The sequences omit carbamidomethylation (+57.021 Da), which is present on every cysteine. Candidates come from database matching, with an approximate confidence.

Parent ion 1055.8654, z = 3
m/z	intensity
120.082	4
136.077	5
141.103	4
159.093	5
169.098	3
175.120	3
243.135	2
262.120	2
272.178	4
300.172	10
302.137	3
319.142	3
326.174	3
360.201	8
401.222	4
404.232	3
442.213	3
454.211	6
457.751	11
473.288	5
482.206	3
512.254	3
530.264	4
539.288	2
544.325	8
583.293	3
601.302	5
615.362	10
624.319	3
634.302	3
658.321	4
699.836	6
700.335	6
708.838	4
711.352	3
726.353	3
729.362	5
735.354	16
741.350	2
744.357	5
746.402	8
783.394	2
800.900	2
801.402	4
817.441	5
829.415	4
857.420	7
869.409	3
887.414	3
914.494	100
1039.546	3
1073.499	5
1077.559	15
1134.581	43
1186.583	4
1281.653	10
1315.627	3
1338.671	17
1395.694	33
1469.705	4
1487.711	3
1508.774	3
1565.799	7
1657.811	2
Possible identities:
1. LWTEAGAQSELETALGIGGFGYPAMAAINAR - secure
PTMs: none; Molecular formula: C141H217N37O44S; Precursor mass error: +4.5 ppm; Share of listed intensity explained: 82%; Bond coverage: 26 of 30; Protein: Protein disulfide-isomerase A6 (PDIA6, Q15084); Organism: Homo sapiens; Order not fixed by the main ion series: L1-W2, S9-E10, T13-A14, N29-A30
Fragment ions:
- imm F, 120.082
- imm Y, 136.077
- int(PA-CO), 141.103
- imm W, 159.093
- int(PA), 169.098
- y1, 175.120
- int(EL), 243.135
- int(GGF), 262.120
- a2, 272.178
- b2, 300.172
- int(TEA), 302.137
- int(GGFG), 319.142
- y3, 360.201
- b3, 401.222
- int(PAMAA), 442.213
- y9++, 457.751
- y4, 473.288
- b4-H2O, 512.254
- b4, 530.264
- y10++, 539.288
- y5, 544.325
- b5-H2O, 583.293
- b5, 601.302
- y6, 615.362
- b6, 658.321
- b7-H2O, 711.352
- b7, 729.362
- y7, 746.402
- y8, 817.441
- b8, 857.420
- y9, 914.494
- b10, 1073.499
- y10, 1077.559
- y11, 1134.581
- b11, 1186.583
- y12, 1281.653
- b12, 1315.627
- y13, 1338.671
- y14, 1395.694
- b14-H2O, 1469.705
- b14, 1487.711
- y15, 1508.774
- y16, 1565.799
- b16, 1657.811

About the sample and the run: Sample from Homo sapiens. Fragmentation = HCD.